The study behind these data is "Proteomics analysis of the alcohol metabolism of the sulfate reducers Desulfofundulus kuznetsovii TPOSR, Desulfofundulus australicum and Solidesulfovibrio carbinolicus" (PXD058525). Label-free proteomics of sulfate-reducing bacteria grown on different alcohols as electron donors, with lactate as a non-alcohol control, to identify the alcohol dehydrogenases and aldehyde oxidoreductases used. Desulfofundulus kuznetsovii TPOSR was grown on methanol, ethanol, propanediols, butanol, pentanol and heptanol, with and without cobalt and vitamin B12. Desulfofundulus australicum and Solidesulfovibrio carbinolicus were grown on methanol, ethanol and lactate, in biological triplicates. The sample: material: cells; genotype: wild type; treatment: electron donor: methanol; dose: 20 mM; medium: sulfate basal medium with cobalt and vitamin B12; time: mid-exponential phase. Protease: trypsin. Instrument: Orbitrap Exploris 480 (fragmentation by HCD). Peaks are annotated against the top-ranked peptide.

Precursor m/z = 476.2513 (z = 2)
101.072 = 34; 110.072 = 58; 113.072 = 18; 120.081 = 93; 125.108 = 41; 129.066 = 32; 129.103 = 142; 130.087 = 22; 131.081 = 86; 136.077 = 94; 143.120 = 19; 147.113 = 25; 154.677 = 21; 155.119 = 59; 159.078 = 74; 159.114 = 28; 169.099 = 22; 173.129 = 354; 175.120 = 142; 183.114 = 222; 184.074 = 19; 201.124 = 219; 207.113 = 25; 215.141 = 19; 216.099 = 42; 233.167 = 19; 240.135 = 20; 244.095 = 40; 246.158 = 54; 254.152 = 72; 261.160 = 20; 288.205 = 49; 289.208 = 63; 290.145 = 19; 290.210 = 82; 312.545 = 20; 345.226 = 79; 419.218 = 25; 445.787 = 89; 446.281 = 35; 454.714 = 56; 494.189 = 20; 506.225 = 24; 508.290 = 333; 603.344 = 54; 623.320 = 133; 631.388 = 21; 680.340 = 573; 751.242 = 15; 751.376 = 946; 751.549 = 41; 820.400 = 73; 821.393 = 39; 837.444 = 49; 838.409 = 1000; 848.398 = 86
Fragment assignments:
y1: 175.120
y2: 246.158
y3: 345.226
y4: 508.290
y5: 623.320
y6: 680.340
y7: 751.376
y8: 838.409
b2: 201.124
y8-H2O: 820.400
b2-H2O: 183.114
b3-H2O: 254.152
a2: 173.129
int. AG-CO: 101.072
int. AG: 129.066
int. SA-CO: 131.081
int. SA: 159.078
int. SAG: 216.099
int. AGD: 244.095
immonium Y: 136.077
Shortlist:
* LSAGDYVAR, 0.99
Cleavages seen: 8 of 8 | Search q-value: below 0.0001 | Measured neutral mass: 950.488 Da